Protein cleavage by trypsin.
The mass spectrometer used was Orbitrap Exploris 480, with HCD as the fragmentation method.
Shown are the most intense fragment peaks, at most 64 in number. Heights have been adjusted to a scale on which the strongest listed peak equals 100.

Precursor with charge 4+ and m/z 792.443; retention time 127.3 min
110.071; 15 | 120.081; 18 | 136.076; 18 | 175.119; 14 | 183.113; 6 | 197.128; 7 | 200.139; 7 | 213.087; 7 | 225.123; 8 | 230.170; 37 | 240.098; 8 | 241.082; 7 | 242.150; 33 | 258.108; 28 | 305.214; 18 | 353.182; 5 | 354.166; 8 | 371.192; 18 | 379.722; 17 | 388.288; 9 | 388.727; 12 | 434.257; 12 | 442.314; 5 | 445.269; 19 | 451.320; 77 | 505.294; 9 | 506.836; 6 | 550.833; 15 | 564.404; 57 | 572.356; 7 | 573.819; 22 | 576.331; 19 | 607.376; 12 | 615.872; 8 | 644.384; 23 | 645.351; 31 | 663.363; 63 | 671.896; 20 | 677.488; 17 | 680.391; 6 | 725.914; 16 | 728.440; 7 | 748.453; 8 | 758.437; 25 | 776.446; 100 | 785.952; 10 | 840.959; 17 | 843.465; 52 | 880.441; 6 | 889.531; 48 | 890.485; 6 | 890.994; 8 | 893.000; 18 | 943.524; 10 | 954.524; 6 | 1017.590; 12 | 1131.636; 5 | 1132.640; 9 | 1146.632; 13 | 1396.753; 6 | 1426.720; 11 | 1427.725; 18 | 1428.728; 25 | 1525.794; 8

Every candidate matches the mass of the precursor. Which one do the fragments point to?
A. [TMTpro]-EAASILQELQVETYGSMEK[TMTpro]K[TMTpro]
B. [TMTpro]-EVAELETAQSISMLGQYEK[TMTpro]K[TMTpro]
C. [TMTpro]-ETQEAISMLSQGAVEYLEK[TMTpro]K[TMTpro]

Result: A, [TMTpro]-EAASILQELQVETYGSMEK[TMTpro]K[TMTpro].

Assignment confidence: 99%
Fragment ions:
136.076,imm(Y)
240.098,int(QE-H2O)
242.150,int(LQ)
258.108,int(QE)
305.214,intact tag
353.182,int(LQE-H2O)
371.192,int(LQE)
434.257,b1
442.314,y2^2
451.320,y1
505.294,b2
506.836,y3^2
572.356,y4^2
576.331,b3
615.872,y5^2
644.384,y6^2
645.351,b4-H2O
663.363,b4
725.914,y7^2
748.453,a5
758.437,b5-H2O
776.446,b5
840.959,y9^2
889.531,b6
890.485,y10^2
890.994,y10^2+i
954.524,y11^2
1017.590,b7
1146.632,b8